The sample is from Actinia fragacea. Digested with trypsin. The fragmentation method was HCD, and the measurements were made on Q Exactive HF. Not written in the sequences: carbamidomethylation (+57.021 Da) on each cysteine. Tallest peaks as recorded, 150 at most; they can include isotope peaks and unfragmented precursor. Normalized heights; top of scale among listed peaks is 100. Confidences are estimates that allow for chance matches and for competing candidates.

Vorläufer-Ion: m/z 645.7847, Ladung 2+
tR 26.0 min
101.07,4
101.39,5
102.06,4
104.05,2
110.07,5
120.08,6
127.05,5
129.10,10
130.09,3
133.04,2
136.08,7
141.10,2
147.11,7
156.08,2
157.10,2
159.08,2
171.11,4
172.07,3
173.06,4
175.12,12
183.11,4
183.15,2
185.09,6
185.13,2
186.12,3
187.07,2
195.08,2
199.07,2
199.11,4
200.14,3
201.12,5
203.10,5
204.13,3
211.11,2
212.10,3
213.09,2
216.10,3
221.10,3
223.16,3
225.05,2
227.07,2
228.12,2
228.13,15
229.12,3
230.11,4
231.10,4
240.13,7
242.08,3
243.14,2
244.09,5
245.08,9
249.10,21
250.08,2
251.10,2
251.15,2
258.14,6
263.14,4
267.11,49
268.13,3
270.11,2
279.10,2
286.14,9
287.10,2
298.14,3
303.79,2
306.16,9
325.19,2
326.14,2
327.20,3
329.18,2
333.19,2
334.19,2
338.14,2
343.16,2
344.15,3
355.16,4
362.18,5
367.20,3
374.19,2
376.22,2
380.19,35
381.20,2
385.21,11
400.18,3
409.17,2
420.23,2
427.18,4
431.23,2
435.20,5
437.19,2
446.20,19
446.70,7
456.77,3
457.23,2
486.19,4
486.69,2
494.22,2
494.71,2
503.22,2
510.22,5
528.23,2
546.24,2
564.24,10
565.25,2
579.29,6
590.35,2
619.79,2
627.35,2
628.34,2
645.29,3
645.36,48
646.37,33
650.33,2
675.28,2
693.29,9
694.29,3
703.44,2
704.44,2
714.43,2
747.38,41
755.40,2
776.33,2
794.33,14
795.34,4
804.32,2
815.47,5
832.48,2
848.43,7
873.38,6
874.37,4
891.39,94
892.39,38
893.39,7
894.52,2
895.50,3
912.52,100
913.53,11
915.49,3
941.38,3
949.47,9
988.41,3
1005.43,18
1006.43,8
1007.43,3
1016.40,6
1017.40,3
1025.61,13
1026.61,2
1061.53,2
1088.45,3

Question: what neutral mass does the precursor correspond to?
1289.555 Da, i.e. (m/z − 1.00728) × 2.

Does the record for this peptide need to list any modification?
No modifications to list.

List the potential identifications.
GDINPTEEEMR
Probability correct: 99%

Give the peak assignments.
imm(E) at 102.06, imm(M) at 104.05, b2+ at 173.06, y1+ at 175.12, a3+ at 258.14, b3-H2O+ at 268.13, b3+ at 286.14, y2+ at 306.16, internal INP at 325.19, internal DIN at 343.16, b4+ at 400.18, y3+ at 435.20, y7-H2O++ at 437.19, y7++ at 446.20, y7++ isotope at 446.70, y8-H2O++ at 494.22, y8-NH3++ at 494.71, y8++ at 503.22, y4-H2O+ at 546.24, y4+ at 564.24, y4+ isotope at 565.25, y5-H2O+ at 675.28, y5+ at 693.29, y5+ isotope at 694.29, y6-H2O+ at 776.33, y6+ at 794.33, y6+ isotope at 795.34, y7-H2O+ at 873.38, y7+ at 891.39, y7+ isotope at 892.39, y7+ 2nd isotope at 893.39, y8-NH3+ at 988.41, y8+ at 1005.43, y8+ isotope at 1006.43, y8+ 2nd isotope at 1007.43